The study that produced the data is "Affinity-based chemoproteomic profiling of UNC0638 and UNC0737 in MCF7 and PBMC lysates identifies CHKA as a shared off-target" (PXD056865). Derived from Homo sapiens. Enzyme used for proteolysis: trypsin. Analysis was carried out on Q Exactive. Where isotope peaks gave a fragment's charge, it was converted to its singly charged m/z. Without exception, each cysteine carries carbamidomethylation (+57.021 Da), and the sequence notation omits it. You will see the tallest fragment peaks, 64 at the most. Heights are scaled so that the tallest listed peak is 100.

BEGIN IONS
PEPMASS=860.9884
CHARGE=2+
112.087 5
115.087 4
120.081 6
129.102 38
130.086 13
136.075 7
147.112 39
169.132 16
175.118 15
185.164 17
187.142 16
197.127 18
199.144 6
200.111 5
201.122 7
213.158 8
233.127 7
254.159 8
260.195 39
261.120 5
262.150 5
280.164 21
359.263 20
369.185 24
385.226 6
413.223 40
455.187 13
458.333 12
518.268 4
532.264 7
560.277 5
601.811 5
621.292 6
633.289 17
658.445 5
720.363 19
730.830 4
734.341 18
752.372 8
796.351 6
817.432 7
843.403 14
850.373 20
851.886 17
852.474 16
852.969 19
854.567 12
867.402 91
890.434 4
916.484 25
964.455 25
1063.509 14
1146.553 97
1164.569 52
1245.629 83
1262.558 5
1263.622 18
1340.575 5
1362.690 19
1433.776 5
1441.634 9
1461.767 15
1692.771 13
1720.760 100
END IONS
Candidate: (carb)-RNVPQNDPVTVVVLK
Match confidence: 80%
Labelled peaks: {"y1": 147.112, "y2": 260.195, "y3": 359.263, "y4": 458.333, "y6": 658.445, "y8": 854.567, "b1": 200.111, "b3": 413.223, "b6": 752.372, "b7": 867.402, "b8": 964.455, "b9": 1063.509, "b9++": 532.264, "b10": 1164.569, "b11": 1263.622, "b12": 1362.690, "b13": 1461.767, "y1-H2O": 129.102, "y1-NH3": 130.086, "b7-NH3": 850.373, "b10-H2O": 1146.553, "b11-H2O": 1245.629, "a3": 385.226, "a13": 1433.776, "parent-NH3++": 852.474, "internal VP-CO": 169.132, "internal VL-CO": 185.164, "internal VP": 197.127, "internal VV": 199.144, "internal VT": 201.122, "internal VL": 213.158, "internal PQND": 455.187, "Imm-R-NH3": 112.087, "parent-NH3++ isotope": 852.969}